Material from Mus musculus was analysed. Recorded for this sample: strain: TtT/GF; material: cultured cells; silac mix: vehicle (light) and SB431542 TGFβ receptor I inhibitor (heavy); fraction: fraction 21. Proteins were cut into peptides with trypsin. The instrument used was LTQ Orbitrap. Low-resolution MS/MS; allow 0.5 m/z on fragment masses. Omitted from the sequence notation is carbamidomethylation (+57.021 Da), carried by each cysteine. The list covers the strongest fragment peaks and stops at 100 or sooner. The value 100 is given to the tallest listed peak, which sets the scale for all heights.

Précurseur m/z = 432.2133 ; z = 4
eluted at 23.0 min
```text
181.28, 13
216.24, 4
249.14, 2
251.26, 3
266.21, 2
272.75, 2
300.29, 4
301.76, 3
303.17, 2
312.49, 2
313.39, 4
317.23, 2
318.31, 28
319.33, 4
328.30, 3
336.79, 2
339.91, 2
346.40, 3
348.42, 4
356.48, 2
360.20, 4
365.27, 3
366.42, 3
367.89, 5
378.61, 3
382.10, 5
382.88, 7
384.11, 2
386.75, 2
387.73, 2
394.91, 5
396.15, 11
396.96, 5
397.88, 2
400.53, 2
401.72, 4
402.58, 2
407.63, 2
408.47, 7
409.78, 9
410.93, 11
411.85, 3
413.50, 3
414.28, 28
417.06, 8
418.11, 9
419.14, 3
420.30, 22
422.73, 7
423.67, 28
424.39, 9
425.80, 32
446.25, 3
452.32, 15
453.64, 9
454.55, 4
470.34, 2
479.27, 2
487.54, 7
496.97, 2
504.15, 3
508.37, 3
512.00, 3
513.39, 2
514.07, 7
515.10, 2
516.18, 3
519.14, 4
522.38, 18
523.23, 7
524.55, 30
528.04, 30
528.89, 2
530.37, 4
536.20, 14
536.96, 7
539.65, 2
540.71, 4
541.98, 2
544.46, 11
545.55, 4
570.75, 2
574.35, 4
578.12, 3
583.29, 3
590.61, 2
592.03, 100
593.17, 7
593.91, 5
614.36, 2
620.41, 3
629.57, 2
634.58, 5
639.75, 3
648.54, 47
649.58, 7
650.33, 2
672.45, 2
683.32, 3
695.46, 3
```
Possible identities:
1. LDDSQM[+15.9949]EALQFALTK [80%]
Observed mass: 1724.824 Da
Matched peaks: 181.28 is y(3)²⁺, 410.93 is y(7)²⁺, 648.54 is y(11)²⁺, 418.11 is b(7)²⁺, 453.64 is b(8)²⁺, 414.28 is y(4)-H2O